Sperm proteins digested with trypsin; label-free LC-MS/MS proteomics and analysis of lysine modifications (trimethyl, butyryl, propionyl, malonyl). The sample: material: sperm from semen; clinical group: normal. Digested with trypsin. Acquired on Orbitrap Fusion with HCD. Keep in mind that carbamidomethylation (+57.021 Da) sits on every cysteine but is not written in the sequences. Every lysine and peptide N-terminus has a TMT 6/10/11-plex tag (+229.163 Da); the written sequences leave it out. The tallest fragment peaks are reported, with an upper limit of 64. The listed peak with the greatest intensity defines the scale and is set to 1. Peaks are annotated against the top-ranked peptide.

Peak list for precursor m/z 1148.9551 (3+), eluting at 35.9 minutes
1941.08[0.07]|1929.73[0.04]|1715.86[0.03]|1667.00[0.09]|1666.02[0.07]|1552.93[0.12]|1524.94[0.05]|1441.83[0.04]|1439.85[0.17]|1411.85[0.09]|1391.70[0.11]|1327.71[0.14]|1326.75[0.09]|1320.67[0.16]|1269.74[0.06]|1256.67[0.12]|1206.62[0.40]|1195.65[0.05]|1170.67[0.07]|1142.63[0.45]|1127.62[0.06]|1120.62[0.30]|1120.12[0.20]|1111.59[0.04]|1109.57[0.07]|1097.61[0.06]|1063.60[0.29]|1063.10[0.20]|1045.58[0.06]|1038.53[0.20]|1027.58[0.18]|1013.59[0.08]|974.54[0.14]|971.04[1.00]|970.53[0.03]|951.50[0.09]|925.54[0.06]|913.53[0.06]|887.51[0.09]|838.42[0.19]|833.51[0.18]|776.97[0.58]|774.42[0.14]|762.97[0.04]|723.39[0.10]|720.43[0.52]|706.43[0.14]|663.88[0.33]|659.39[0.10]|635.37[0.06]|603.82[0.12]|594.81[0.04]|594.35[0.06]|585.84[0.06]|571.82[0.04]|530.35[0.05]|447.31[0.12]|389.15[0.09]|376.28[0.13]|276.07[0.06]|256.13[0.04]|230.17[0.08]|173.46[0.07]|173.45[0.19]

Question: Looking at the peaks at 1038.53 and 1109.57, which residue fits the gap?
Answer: The interval measures 71.04 and matches alanine (A), residue mass 71.04.

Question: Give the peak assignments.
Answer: 376.28 [y1 +K], 447.31 [y2 +A], 594.35 [y3 +M[+15.9949]], 723.39 [y4 +E], 838.42 [y5 +D], 951.50 [y6 +L], 1038.53 [y7 +S], 1109.57 [y8 +A], 1206.62 [y9 +P], 603.82 [y9^2], 1320.67 [y10 +N], 1391.70 [y11 +A], 1170.67 [b9], 585.84 [b9^2], 1269.74 [b10 +V], 635.37 [b10^2], 1326.75 [b11 +G], 663.88 [b11^2], 1439.85 [b12 +I], 720.43 [b12^2], 1552.93 [b13 +I], 776.97 [b13^2], 1666.02 [b14 +I], 833.51 [b14^2], 913.53 [b15^2 +C], 1941.08 [b16 +D], 971.04 [b16^2], 1027.58 [b17^2 +I], 1063.10 [b18^2 +A], 1120.12 [b19^2 +N], 530.35 [y3-64], 659.39 [y4-64], 774.42 [y5-64], 887.51 [y6-64], 974.54 [y7-64], 1045.58 [y8-64], 1142.63 [y9-64], 571.82 [y9-64^2], 594.81 [y9-18^2], 1256.67 [y10-64], 1327.71 [y11-64], 1715.86 [y14-64], 1195.65 [b21-17^2], 1411.85 [a12], 1524.94 [a13], 1127.62 [precursor-64^3], 256.13 [int PAS], 276.07 [int CD], 389.15 [int ICD], 230.17 [intact tag], 1063.60 [b18^2+i], 1120.62 [b19^2+i]

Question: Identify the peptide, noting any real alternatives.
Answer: LGRPTLSSEVGIIICDIANPASLDEM[+15.9949]AK, 99%

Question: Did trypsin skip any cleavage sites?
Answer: Missed cleavages: none.

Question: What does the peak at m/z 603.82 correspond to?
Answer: The m/z 603.82 peak is y9^2, meaning the last 9 residues (PASLDEMAK), charge 2+.